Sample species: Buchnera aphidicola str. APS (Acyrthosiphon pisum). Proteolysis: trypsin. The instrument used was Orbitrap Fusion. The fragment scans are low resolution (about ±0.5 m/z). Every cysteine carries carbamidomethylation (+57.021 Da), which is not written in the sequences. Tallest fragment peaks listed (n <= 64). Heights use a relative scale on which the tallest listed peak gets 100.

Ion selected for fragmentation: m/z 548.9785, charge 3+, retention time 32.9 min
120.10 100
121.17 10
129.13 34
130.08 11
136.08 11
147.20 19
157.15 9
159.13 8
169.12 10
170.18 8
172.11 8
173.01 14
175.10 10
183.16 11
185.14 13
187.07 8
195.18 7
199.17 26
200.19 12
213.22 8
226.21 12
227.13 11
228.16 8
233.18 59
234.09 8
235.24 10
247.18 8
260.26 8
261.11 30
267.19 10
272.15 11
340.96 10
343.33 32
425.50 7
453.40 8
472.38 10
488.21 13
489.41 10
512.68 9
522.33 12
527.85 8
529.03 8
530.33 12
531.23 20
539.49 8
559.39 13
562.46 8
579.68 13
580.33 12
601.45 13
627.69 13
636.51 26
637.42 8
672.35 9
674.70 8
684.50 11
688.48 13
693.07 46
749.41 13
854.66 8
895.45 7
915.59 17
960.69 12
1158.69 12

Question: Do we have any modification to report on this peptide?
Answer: Modifications to report: none.

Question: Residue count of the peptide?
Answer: It has 14 residues.

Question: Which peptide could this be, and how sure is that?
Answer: FLILDKNEISEPVK
Confidence: high, 99%
Other candidates: none in contention

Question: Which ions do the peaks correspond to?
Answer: 120.10 immonium F | 233.18 a2 | 693.07 y12 2+ | 129.13 y1-H2O | 343.33 y3 | 261.11 b2 | 636.51 y11 2+ | 147.20 y1 | 915.59 y8 | 749.41 y13 2+ | 559.39 y5 | 522.33 y9 2+ | 1158.69 y10 | 472.38 y4 | 672.35 y6 | 172.11 y3 2+

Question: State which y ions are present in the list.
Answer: y1, y3, y4, y5, y6, y8, y9, y10, y11, y12 and y13.

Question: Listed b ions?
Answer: b2.

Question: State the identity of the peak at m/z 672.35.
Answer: For m/z 672.35, the assignment is y6: the last 6 residues (ISEPVK), charge 1+.

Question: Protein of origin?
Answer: Chaperone SurA (surA, P57240), residues 359 to 372.